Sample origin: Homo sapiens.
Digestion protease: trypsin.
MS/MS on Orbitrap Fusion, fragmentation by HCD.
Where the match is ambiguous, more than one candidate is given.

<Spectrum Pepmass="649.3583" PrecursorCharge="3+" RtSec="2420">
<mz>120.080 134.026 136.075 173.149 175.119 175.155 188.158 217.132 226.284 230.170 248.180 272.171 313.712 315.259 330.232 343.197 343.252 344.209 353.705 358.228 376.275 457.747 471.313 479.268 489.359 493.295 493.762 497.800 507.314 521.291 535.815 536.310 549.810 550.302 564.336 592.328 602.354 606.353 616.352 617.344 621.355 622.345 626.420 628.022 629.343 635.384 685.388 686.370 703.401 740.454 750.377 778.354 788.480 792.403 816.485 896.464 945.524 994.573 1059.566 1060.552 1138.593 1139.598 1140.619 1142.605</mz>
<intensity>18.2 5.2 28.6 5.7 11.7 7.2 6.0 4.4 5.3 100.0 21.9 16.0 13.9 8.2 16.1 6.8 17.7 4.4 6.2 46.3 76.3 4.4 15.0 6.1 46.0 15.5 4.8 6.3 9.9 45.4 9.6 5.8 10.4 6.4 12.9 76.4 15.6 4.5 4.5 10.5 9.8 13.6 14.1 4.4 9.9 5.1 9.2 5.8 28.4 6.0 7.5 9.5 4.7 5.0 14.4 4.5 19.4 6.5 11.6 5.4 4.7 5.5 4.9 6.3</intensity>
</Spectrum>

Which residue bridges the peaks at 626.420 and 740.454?
The interval measures 114.034 and matches asparagine (N), residue mass 114.043.

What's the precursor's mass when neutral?
(m/z − 1.00728) × 3 = 1945.053 Da.

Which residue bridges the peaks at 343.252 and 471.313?
Spacing 128.061 -> glutamine (Q), residue mass 128.059.

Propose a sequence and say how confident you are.
[+229.1629]-LQMTIENM[+15.9949]NHLK[+229.1629] (almost certain)

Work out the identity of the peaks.
230.170 cleaved tag, 376.275 y1+, 489.359 y2+, 703.401 b4+, 945.524 b6+, 343.252 b1+, 602.354 b3+, 471.313 b2+, 816.485 b5+, 626.420 y3+, 313.712 y3++, 622.345 y8++, 1059.566 b7+, 685.388 b4-H2O+, 315.259 a1+, 1142.605 b8-CH4SO+, 740.454 y4+, 686.370 b4-NH3+, 628.022 precursor-CH4SO+++

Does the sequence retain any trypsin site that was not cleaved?
No.

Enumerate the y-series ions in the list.
y1, y2, y3, y4 and y8.

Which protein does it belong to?
Mini-chromosome maintenance complex-binding protein (MCMBP, Q9BTE3), residues 420 to 431.